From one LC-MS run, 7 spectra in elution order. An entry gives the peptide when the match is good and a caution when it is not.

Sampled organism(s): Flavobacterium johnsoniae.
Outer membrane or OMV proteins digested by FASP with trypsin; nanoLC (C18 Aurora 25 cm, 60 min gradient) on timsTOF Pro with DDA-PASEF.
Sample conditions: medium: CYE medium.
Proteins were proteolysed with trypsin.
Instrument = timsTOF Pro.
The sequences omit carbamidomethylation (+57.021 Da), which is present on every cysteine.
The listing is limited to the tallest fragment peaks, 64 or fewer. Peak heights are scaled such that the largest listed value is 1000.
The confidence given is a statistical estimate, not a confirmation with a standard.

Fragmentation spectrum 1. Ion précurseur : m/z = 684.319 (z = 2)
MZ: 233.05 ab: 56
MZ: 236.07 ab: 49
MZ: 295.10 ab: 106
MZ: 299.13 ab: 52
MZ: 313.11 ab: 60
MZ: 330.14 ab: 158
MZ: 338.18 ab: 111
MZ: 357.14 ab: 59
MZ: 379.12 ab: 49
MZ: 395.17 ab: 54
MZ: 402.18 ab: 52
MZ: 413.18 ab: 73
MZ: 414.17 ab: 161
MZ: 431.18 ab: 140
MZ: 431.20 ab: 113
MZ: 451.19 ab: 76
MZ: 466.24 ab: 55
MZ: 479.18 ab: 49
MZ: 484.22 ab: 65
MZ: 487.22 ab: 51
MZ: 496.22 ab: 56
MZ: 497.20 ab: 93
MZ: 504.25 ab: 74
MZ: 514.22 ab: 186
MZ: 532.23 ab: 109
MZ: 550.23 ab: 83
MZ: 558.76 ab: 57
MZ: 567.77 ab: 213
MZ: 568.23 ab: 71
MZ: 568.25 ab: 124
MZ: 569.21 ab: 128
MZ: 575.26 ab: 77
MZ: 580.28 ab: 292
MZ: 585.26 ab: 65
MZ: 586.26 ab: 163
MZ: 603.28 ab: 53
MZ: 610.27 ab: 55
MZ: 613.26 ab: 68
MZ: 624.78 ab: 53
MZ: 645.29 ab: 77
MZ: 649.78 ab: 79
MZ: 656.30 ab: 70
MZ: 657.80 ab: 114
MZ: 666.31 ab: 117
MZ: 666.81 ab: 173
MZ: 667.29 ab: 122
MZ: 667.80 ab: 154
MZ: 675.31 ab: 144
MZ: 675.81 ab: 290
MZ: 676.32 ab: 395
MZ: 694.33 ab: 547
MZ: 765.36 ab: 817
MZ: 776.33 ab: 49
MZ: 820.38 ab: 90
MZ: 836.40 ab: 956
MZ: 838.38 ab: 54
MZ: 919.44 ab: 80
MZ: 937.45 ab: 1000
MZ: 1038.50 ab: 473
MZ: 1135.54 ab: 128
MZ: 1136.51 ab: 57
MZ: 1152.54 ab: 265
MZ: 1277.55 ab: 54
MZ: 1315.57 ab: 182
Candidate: TNNTTAANNQYR
Probability: 0.99
Calculated mass: 1366.6226 Da
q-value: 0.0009
Species: Flavobacterium johnsoniae
Cleavage: one end was not made by the enzyme
Annotated peaks: y8+ (937.45), y7+ (836.40), y6+ (765.36), y5+ (694.33), y9+ (1038.50), p-NH3++ M+1 (676.32), y4+ (580.28), p-NH3++ (675.81), y10+ (1152.54), y10-H2O++ (567.77), b5-H2O+ (514.22), b4-NH3+ (414.17), b3+ (330.14), p-H2O++ (675.31), b4+ (431.18), y10-NH3++ (568.25), y2+ (338.18), b5+ (532.23), y8-H2O+ (919.44), b4-H2O+ (413.18), b7-H2O+ (656.30), b6-H2O+ (585.26), b3-NH3+ (313.11), y3+ (466.24), y11-H2O++ (624.78), b6+ (603.28)

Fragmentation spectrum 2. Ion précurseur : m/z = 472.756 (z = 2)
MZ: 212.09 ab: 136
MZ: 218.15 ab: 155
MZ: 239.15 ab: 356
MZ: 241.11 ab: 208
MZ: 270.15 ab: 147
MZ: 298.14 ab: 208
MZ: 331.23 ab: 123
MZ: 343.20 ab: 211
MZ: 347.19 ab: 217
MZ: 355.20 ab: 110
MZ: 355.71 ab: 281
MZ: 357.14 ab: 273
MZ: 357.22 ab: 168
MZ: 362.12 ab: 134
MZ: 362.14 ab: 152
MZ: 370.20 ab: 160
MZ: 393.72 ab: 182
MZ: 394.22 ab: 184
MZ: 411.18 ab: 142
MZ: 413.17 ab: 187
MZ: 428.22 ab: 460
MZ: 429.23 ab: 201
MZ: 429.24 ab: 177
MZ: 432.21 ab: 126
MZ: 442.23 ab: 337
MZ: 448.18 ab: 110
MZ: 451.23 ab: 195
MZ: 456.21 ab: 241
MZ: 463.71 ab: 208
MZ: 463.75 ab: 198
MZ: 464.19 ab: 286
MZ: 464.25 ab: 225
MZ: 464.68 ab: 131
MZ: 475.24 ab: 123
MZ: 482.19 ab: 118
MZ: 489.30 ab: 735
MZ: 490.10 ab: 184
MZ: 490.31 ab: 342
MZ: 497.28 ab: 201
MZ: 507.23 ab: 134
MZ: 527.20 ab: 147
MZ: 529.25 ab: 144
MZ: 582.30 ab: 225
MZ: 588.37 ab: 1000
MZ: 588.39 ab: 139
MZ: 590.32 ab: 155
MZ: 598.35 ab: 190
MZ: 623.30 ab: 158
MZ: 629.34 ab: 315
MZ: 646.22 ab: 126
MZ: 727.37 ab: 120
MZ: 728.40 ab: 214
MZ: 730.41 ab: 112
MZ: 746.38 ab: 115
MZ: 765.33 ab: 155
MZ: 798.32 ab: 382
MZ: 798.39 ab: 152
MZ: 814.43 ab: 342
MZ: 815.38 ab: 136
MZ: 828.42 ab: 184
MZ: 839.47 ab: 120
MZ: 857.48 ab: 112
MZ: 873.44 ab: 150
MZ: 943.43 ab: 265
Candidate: SAS(-18.01)EVSALAK
Probability: 0.50
Other contenders: SASE(-18.01)VSALAK (0.25); S(-18.01)ASEVSALAK (0.15)
Same sequence; the site is what is uncertain.
Annotated peaks (best match): y6+ (588.37), y5+ (489.30), b4+ (357.14), b5+ (456.21), p-H2O++ M+1 (464.25), internal SALA (343.20), internal S(-18.01)EV (298.14), p-H2O++ (463.75), y8++ (393.72), y9++ (429.24), y2+ (218.15), b9+ (798.39), y3+ (331.23), b8+ (727.37), y9-H2O+ (839.47), y9+ (857.48)

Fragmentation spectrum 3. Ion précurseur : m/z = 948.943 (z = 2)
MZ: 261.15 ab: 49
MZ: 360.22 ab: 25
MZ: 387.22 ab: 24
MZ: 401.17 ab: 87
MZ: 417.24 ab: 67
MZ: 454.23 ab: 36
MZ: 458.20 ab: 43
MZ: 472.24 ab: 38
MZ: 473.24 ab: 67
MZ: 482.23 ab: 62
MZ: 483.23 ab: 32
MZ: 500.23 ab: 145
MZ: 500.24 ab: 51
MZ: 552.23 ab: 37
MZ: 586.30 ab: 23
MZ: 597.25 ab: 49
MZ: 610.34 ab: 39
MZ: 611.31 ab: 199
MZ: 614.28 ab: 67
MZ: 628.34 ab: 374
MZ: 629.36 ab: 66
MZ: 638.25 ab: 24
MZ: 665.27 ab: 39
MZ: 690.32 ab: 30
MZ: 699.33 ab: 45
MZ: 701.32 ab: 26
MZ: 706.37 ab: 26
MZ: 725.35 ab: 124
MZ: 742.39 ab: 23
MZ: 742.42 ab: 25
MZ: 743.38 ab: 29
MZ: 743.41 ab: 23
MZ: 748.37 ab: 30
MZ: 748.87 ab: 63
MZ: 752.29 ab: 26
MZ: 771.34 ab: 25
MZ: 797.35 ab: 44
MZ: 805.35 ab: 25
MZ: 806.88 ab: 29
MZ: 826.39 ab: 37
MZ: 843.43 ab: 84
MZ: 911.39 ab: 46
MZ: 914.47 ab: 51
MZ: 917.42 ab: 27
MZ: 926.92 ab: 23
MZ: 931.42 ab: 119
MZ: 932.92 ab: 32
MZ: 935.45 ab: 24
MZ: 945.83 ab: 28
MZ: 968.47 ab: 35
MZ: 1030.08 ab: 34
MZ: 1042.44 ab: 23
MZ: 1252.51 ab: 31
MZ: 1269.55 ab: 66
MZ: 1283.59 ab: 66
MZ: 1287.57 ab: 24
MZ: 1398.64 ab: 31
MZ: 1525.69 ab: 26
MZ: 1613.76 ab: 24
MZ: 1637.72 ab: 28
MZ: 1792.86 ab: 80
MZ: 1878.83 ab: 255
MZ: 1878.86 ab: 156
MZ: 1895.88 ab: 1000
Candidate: DGLDVNSNN(-17.03)AATNPNGVNK
Probability: 0.45
Other contenders: DGLDVNSN(-17.03)NAATNPNGVNK (0.05)
Same sequence; the site is what is uncertain.
Annotated peaks (best match): y6+ (628.34), y6-NH3+ (611.31), b5+ (500.23), y7-NH3+ (725.35), b4+ (401.17), y8+ (843.43), y4+ (417.24), b6+ (614.28), y13+ (1283.59), b13+ (1269.55), y15++ (748.87), b5-H2O+ (482.23), y9+ (914.47), y2+ (261.15), b6-NH3+ (597.25), y14++ (699.33), b8-H2O+ (797.35), a5+ (472.24), y8-NH3+ (826.39), y10-NH3+ (968.47), b13-NH3+ (1252.51), y14-H2O++ (690.32), b7+ (701.32), y3+ (360.22), y7+ (742.39)

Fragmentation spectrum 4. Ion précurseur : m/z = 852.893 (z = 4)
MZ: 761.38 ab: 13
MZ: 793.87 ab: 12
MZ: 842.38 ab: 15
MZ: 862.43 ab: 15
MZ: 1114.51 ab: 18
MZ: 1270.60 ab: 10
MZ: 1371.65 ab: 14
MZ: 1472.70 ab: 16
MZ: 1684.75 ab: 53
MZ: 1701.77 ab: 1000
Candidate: SFSKASAN(+0.98)ISDSSFGGASGGEQADYGYLLHMPR
Probability: 0.30
Other contenders: SFSKASANISDSSFGGASGGEQADYGYLLHMPR via the M+1 peak (0.15); SFSKASANISDSSFGGASGGEQ(+0.98)ADYGYLLHMPR (0.05)
The extra dalton could be deamidation or an isotope peak.
Annotated peaks (best match): b18-H2O+ (1684.75)

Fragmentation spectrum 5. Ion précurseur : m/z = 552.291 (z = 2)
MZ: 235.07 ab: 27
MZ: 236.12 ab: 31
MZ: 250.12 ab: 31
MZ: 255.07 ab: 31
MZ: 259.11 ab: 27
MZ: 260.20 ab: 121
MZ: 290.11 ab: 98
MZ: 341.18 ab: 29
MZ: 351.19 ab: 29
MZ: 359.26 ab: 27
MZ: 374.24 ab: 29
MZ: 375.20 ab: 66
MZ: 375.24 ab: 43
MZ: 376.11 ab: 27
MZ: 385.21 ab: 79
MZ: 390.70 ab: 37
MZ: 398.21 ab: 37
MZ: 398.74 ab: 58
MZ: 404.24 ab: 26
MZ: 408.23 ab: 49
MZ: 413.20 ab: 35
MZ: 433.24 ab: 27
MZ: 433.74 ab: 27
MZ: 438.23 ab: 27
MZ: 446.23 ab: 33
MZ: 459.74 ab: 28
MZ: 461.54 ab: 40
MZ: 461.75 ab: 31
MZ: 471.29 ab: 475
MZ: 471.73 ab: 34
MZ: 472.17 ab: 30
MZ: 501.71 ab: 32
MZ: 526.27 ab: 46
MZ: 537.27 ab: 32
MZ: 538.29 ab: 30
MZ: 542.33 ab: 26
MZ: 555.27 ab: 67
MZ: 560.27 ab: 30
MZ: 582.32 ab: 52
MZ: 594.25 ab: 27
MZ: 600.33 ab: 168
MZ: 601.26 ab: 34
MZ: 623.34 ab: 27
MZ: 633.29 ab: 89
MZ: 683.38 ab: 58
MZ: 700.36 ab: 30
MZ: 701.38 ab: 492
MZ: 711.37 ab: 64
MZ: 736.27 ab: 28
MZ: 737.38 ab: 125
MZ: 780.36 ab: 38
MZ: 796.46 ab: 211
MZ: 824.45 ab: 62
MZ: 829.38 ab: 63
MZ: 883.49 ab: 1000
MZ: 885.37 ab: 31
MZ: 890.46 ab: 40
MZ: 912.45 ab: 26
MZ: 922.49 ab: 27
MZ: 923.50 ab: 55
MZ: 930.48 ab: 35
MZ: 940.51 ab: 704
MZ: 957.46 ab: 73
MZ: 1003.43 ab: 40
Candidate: no reliable match

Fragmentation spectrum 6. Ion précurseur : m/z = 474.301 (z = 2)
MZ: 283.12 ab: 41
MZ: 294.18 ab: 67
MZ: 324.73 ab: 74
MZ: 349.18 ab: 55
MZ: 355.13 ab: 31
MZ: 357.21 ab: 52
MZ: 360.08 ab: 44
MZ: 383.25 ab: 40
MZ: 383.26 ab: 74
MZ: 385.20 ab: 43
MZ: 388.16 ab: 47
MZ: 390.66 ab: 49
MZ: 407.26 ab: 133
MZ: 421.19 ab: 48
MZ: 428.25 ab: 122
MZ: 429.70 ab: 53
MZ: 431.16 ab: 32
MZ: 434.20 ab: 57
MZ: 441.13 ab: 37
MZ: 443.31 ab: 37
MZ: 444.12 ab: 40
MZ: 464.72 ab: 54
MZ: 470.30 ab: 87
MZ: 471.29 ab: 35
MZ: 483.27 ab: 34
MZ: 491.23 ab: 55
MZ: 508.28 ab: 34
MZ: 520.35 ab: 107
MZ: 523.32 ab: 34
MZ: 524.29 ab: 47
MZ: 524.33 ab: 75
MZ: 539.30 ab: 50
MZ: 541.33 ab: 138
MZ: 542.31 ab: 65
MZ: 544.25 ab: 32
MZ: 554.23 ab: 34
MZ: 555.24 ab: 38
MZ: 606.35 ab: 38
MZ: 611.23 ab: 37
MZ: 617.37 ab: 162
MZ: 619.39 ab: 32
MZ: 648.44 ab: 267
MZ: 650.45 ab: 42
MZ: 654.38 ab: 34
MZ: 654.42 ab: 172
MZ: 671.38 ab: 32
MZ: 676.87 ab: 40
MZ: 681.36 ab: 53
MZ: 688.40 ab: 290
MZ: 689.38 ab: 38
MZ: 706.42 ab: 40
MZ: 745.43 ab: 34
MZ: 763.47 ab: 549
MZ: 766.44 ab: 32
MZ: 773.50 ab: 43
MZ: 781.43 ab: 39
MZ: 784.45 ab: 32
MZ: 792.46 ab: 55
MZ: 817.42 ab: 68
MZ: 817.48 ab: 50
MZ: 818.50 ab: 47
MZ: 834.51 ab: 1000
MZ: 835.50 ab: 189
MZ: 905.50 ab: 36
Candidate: IADKLLFK
Probability: 0.99
Calculated mass: 946.5852 Da
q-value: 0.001
Cleavage: one end was not made by the enzyme
Annotated peaks: y7+ (834.51), y6+ (763.47), y5+ (648.44), b6+ (654.42), b5+ (541.33), y3+ (407.26), b4+ (428.25), y4+ (520.35), internal DKLL (470.30), y5++ (324.73), y2+ (294.18), internal DKL (357.21), y7-NH3+ (817.48), b5-H2O+ (523.32), b7-NH3+ (784.45)

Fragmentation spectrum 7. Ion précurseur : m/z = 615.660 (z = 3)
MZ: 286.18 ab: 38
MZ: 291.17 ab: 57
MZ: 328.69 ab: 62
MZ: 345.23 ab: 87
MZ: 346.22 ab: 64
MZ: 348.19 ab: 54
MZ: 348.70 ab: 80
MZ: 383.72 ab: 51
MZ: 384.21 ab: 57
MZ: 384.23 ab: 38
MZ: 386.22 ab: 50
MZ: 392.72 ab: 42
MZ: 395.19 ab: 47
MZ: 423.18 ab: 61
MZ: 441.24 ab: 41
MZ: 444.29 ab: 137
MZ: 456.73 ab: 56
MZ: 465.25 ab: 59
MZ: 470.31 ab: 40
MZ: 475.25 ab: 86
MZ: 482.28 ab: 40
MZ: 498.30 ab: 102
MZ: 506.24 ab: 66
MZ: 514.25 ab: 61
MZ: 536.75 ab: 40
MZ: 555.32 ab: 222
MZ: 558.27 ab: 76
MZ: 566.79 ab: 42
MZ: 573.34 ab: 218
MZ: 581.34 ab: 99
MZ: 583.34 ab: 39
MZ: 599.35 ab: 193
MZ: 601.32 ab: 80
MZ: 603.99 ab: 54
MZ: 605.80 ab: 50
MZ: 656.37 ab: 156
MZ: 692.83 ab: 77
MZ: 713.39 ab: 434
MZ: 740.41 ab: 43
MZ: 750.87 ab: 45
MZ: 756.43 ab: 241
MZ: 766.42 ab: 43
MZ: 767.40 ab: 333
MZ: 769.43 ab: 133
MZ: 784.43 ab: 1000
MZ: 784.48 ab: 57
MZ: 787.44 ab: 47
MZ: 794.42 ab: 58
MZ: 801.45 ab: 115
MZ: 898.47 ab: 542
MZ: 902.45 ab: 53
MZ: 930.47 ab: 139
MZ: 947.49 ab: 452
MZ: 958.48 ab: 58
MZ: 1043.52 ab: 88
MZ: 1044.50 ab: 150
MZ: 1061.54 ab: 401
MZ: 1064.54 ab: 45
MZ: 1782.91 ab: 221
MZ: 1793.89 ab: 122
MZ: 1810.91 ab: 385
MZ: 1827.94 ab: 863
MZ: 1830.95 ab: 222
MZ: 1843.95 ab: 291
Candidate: RLDITNANYQT(-18.01)EVLGR
Probability: 0.85
Calculated mass: 1843.9541 Da
Species: Flavobacterium johnsoniae
Annotated peaks: b7+ (784.43), b8+ (898.47), y8+ (947.49), b6+ (713.39), b9+ (1061.54), b7-NH3+ (767.40), a7+ (756.43), y5-H2O+ (555.32), y5+ (573.34), b5+ (599.35), y6+ (656.37), b9-NH3+ (1044.50), y8-NH3+ (930.47), y4+ (444.29), b4+ (498.30), b5-H2O+ (581.34), b9-H2O+ (1043.52), y3+ (345.23), b12-NH3++ (692.83), y10-NH3++ (558.27), y6++ (328.69), y8-H2O++ (465.25), b7-NH3++ (384.21), b5-H2O++ (291.17), b7-H2O++ (383.72), b13++ (750.87), b7-H2O+ (766.42), b7++ (392.72), y10++ (566.79), a4+ (470.31)